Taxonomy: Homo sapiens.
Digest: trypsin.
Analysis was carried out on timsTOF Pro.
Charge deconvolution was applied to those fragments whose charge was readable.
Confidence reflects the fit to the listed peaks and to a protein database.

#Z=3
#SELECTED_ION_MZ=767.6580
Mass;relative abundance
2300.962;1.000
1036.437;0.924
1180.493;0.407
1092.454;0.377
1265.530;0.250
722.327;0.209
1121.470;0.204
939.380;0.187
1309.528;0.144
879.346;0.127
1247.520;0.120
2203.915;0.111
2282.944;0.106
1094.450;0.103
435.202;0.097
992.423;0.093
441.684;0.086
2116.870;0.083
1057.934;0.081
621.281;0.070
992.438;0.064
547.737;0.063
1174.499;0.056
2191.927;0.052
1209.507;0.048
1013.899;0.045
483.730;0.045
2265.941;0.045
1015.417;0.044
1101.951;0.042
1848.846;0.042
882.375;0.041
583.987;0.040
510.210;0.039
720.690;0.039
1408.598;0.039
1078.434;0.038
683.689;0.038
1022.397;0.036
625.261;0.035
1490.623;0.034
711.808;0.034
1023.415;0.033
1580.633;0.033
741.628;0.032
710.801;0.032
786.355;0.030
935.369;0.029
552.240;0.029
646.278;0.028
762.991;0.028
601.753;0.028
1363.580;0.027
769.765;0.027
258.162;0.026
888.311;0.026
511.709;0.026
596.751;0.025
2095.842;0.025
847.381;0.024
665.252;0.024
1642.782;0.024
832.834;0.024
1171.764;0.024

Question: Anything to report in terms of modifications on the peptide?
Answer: Yes, report carbamidomethylation on C4, carbamidomethylation on C7, carbamidomethylation on C14 and carbamidomethylation on C17.

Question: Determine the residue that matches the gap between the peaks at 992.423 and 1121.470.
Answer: Gap: 129.047 | Match: glutamate (E) | Residue mass: 129.043

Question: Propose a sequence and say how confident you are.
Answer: VSSC[Carbamidomethyl]REC[Carbamidomethyl]IESGPGC[Carbamidomethyl]TWC[Carbamidomethyl]QK, probability 99%

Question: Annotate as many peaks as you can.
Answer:
- 2300.962: parent
- 1036.437: y8
- 1180.493: y10
- 1092.454: y18-H2O 2+
- 1265.530: b11
- 722.327: y5
- 1121.470: b9
- 939.380: y7
- 1309.528: y11
- 879.346: b7
- 1247.520: b11-H2O
- 435.202: y3
- 992.423: b8
- 441.684: y6 2+
- 1057.934: y17 2+
- 621.281: y4
- 1013.899: b17 2+
- 510.210: y8-NH3 2+
- 711.808: y12 2+
- 552.240: b9-H2O 2+